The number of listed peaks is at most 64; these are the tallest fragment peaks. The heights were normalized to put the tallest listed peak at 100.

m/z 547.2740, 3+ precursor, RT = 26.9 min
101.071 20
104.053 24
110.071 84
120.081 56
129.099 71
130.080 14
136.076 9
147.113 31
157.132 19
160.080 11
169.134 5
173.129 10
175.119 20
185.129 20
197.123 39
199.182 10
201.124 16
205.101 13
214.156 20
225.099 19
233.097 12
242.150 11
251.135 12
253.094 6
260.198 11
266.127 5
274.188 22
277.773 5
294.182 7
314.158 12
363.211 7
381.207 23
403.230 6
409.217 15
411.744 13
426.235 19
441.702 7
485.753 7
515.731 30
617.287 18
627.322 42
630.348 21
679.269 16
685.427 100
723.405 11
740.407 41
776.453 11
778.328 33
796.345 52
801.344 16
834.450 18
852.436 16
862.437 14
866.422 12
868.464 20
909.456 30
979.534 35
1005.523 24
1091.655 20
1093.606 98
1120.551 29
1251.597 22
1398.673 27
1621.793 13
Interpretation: QLFMDHQLHSEVR
Confidence in the match: 99%
Error: +4.0 ppm
Matched intensity: 32%
Bond coverage: 10 of 12
Observed mass: 1638.800 Da
Cleavage: one end was not made by the enzyme
Order taken from the database: Q1-L2, H9-S10
Labelled peaks:
101.071,a1
104.053,imm(M)
110.071,imm(H)
120.081,imm(F)
175.119,y1
214.156,a2
242.150,b2
274.188,y2
403.230,y3
441.702,b7-H2O++
627.322,y5
740.407,y6
868.464,y7
1005.523,y8
1120.551,y9
1251.597,y10
1398.673,y11

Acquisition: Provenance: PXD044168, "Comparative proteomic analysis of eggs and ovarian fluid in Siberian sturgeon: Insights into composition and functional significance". Derived from Acipenser baerii. Peptides were generated by digestion with trypsin. These spectra were measured on Orbitrap Exploris 480.